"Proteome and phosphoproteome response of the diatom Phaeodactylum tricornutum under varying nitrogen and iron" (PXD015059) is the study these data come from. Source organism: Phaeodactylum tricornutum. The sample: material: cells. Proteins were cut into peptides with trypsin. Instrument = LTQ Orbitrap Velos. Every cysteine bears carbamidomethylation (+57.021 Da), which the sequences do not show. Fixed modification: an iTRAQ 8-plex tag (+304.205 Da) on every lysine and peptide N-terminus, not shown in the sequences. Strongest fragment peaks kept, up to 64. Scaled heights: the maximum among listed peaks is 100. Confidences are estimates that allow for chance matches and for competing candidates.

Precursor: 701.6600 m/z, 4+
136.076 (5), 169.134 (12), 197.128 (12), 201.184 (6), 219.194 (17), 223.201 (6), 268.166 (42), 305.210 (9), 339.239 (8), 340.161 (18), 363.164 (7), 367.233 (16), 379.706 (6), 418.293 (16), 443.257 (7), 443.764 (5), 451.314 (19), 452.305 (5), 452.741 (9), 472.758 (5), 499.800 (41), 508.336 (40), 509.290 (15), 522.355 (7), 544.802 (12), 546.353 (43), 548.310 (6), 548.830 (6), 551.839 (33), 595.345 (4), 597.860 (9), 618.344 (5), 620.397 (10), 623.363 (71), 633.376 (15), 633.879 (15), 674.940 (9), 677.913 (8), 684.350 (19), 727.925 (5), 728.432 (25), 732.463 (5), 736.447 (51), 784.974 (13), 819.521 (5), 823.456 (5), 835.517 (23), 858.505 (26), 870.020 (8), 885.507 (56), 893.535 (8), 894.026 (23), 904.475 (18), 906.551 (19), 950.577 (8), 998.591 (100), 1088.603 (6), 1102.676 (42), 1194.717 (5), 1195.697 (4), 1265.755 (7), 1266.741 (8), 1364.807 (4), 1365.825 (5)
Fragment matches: 451.314 y1+ +K; 522.355 y2+ +A; 620.397 y6++; 677.913 y7++ +D; 728.432 y8++ +T; 784.974 y9++ +L; 858.505 y10++ +F; 894.026 y11++ +A; 950.577 y12++ +I; 618.344 b3+ +NAQ; 904.475 b6+ +SAQ; 1088.603 b8+ +IA; 732.463 y4-H2O+; 885.507 y11-NH3++; 305.210 cleaved tag
Putative IDs:
1) NAQSAQIAFLTDGKDIAK (prob. 0.99)
Chemical formula: C103[13C]21H207N32[15N]3O37
Share of listed intensity explained: 22%
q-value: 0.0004
Protein match: PDZ domain-containing protein (PTTT1_LOCUS6723, A0A8J9WZH8)
Residues: 142-159
Taxon: Phaeodactylum tricornutum
Measured neutral mass: 2802.611 Da
Order not fixed by the main ion series: N1-Q3, S4-Q6, G13-I16